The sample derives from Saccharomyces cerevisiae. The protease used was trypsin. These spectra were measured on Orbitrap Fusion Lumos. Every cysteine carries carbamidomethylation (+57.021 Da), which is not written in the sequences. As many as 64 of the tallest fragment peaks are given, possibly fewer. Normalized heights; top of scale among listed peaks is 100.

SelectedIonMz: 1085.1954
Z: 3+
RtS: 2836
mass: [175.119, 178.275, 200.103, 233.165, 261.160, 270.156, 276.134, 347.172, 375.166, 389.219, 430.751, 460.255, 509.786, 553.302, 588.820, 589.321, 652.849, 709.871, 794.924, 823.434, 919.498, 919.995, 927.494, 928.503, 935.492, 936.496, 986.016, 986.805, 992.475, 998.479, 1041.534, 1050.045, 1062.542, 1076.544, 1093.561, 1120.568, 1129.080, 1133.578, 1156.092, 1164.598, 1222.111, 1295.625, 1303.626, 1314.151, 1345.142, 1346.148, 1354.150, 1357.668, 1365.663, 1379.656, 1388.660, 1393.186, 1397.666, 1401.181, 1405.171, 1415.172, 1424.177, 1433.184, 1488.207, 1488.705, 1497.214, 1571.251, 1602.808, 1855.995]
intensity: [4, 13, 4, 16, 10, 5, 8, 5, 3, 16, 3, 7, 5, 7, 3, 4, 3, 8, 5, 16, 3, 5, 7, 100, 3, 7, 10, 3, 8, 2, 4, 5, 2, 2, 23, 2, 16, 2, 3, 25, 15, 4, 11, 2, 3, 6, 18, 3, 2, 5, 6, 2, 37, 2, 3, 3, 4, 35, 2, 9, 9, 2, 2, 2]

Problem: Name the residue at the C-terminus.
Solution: Arginine (R)

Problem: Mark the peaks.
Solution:
mz,ion
175.119,y(1)+
200.103,int. QA
233.165,a(2)+
261.160,b(2)+
276.134,int. FQ
347.172,int. FQA
389.219,b(3)+
430.751,y(7)++
460.255,b(4)+
509.786,y(9)++
553.302,y(10)++
588.820,y(11)++
589.321,y(11)++ isotope
652.849,y(12)++
709.871,y(13)++
794.924,y(15)++
823.434,y(16)++
919.498,y(18)-H2O++
919.995,y(18)-NH3++
928.503,y(18)++
986.016,y(19)++
998.479,y(29)+++
1041.534,y(20)-NH3++
1050.045,y(20)++
1093.561,y(21)++
1120.568,y(22)-NH3++
1129.080,y(22)++
1156.092,y(23)-NH3++
1164.598,y(23)++
1222.111,y(24)++
1303.626,y(25)++
1345.142,y(26)-H2O++
1354.150,y(26)++
1388.660,y(27)-H2O++
1397.666,y(27)++
1424.177,y(28)-H2O++
1433.184,y(28)++
1488.207,y(29)-H2O++
1488.705,y(29)-NH3++
1497.214,y(29)++
1855.995,y(18)+

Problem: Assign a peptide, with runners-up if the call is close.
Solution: LFQASTM[+31.9898]DAASQDPIGGLNQASGTSLSEIRR (probable)